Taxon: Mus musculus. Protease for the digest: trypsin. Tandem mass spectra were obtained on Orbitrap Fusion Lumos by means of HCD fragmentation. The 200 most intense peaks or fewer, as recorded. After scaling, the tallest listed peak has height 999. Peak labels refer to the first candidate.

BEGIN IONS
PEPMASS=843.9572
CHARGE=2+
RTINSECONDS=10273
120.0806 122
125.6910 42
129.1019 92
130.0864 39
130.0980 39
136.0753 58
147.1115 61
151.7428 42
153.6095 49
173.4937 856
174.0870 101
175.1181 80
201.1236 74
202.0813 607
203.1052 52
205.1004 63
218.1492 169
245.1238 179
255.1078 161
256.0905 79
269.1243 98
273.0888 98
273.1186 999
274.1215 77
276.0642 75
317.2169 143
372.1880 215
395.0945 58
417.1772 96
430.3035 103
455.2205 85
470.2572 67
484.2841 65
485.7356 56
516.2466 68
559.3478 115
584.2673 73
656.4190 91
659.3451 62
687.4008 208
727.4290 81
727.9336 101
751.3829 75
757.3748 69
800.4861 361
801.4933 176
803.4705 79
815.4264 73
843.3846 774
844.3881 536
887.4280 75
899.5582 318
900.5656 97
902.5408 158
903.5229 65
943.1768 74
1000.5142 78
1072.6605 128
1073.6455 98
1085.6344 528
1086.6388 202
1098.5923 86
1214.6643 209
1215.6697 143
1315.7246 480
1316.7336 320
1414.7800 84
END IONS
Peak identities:
147.1115: y1
218.1492: y2
317.2169: y3
430.3035: y4
559.3478: y5
687.4008: y6
800.4861: y7
899.5582: y8
1085.6344: y9
1214.6643: y10
1315.7246: y11
1414.7800: y12
202.0813: b2
273.1186: b3
372.1880: b4
887.4280: b8
1000.5142: b9
129.1019: y1-H2O
130.0864: y1-NH3
201.1236: y2-NH3
255.1078: b3-H2O
256.0905: b3-NH3
455.2205: b5-H2O
584.2673: b6-H2O
174.0870: a2
245.1238: a3
417.1772: internal TEW
470.2572: internal VLQE
516.2466: internal VTEW
274.1215: b3 13C
801.4933: y7 13C
900.5656: y8 13C
1086.6388: y9 13C
1215.6697: y10 13C
1316.7336: y11 13C
Proposed peptide: NSAVTEWVLQELVAK (99%)
Error: +0.6 ppm
Cleavages seen: 13 of 14
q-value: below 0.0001
Protein: Toll-like receptor 7 (Tlr7, P58681)
Protein's organism: Mus musculus